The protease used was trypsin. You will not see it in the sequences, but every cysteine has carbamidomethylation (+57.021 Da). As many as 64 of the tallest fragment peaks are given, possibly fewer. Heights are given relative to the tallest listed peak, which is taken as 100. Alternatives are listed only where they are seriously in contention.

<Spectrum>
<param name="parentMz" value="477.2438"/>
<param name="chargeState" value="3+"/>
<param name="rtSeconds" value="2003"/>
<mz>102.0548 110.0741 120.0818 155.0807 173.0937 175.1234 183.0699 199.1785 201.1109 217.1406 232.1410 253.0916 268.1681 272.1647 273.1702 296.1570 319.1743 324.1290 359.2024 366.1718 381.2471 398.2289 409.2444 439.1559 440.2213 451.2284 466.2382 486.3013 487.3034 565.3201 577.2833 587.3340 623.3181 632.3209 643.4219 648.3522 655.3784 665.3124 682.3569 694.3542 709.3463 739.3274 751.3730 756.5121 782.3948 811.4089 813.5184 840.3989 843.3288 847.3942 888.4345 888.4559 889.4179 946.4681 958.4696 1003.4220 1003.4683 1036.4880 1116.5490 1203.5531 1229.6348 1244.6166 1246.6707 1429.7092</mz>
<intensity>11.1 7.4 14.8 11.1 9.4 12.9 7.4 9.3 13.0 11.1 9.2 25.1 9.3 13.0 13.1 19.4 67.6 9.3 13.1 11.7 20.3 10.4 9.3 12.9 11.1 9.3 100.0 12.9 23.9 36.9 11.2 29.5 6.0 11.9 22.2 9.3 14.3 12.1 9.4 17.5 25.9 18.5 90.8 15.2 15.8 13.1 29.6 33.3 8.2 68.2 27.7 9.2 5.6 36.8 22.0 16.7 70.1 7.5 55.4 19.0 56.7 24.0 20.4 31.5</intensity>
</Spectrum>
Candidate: EALIDHGEVFSGR (90%)
Mods: none
Monoisotopic mass: 1428.6997 Da
Explained intensity: 50%
Neutral mass: 1428.710 Da
Order not shown by the fragments: E1-A2, E8-V9, G12-R13
Peak assignments: 102.0548 a1 | 110.0741 Imm-H | 120.0818 Imm-F | 173.0937 a2 | 232.1410 y2 | 319.1743 y3 | 324.1290 int HGE | 409.2444 b4-H2O | 439.1559 int DHGE | 466.2382 y4 | 694.3542 y6 | 751.3730 y7 | 847.3942 b8-H2O | 888.4345 y8 | 946.4681 b9-H2O | 1003.4683 y9 | 1116.5490 y10 | 1229.6348 y11 | 1429.7092 parent